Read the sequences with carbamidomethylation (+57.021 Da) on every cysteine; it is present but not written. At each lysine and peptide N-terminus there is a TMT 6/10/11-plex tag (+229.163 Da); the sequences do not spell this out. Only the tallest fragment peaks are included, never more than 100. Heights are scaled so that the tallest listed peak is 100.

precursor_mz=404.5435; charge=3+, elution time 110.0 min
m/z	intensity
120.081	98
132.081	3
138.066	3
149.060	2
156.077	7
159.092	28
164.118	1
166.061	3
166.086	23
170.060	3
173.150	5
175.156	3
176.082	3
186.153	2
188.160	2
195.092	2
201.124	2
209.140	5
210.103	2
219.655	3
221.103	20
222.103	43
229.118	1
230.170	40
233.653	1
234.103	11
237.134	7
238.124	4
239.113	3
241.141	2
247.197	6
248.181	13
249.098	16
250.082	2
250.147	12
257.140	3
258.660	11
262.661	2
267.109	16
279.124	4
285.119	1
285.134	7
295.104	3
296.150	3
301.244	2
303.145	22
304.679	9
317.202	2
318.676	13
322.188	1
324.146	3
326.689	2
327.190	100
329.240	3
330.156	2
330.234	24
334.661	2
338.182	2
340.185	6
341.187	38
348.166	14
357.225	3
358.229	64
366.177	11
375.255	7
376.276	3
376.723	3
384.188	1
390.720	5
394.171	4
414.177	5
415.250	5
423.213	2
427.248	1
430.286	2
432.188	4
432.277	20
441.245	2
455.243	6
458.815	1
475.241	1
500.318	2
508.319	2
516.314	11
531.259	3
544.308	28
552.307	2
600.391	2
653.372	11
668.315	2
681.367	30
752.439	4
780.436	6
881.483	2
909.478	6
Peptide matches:
* QWHVEHF, almost certain
Modifications: only the fixed ones
Error: +0.0 ppm
Matched intensity: 59%
Cleavages seen: 6 of 6
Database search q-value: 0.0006
Neutral mass: 1210.609 Da
Peptide ends: one end was not made by the enzyme
Residues the ladder does not order: none
Annotated peaks:
m/z 166.086: y1
m/z 303.145: y2
m/z 432.188: y3
m/z 531.259: y4
m/z 668.315: y5
m/z 334.661: y5++
m/z 358.229: b1
m/z 544.308: b2
m/z 681.367: b3
m/z 341.187: b3++
m/z 780.436: b4
m/z 390.720: b4++
m/z 909.478: b5
m/z 455.243: b5++
m/z 285.134: y2-H2O
m/z 414.177: y3-H2O
m/z 330.234: a1
m/z 516.314: a2
m/z 653.372: a3
m/z 752.439: a4
m/z 881.483: a5
m/z 201.124: VE-CO internal
m/z 209.140: HV-CO internal
m/z 229.118: VE internal
m/z 237.134: HV internal
m/z 239.113: EH-CO internal
m/z 249.098: EH-H2O internal
m/z 267.109: EH internal
m/z 296.150: WH-CO internal
m/z 324.146: WH internal
m/z 348.166: HVE-H2O internal
m/z 366.177: HVE internal
m/z 423.213: WHV internal
m/z 120.081: immonium F
m/z 159.092: immonium W
m/z 230.170: intact tag

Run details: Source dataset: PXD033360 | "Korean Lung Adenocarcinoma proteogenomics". The biological source of the sample is Homo sapiens. Recorded for this sample: material: lung tissue; clinical group: never-smoker lung adenocarcinoma without EGFR or ALK alteration; extract: tryptic peptides, high-pH reversed-phase fraction, global proteome; fraction: 10. Digested with trypsin. The peptide ions were fragmented by HCD; the mass spectrometer was Q Exactive.